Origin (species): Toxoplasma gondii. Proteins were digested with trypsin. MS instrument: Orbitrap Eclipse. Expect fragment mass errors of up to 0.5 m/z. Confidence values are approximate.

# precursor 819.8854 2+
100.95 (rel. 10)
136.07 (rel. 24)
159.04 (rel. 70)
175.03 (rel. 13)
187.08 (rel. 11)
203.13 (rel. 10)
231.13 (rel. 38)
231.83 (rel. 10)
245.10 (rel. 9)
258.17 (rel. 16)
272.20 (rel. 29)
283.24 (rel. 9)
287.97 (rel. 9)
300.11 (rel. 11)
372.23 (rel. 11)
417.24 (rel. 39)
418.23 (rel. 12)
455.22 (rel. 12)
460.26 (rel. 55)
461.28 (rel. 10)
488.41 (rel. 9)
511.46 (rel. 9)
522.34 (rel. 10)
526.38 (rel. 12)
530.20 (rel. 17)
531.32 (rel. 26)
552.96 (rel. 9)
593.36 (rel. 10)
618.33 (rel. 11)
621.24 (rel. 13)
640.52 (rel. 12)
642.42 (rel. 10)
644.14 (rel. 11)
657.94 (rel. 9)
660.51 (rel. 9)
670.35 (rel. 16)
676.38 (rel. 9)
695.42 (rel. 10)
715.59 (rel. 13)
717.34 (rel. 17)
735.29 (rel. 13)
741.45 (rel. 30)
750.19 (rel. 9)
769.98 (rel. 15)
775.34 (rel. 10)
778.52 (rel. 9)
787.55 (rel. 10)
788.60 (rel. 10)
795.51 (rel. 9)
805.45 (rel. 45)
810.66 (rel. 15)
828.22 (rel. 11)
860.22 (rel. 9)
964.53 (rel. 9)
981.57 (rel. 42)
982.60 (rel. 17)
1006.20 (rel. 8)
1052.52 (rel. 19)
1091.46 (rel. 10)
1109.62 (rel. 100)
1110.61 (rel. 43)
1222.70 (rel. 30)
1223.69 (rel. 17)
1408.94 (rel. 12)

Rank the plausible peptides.
* TEWLGAYTGEAPSEK [99%]

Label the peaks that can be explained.
136.07: immonium Y
159.04: immonium W
203.13: a2
231.13: b2
258.17: y2-H2O
417.24: b3
418.23: b3 13C
460.26: y4
461.28: y4 13C
530.20: b4
531.32: y5
642.42: y6-H2O
717.34: y7
981.57: y9
982.60: y9 13C
1052.52: y10
1109.62: y11
1110.61: y11 13C
1222.70: y12
1223.69: y12 13C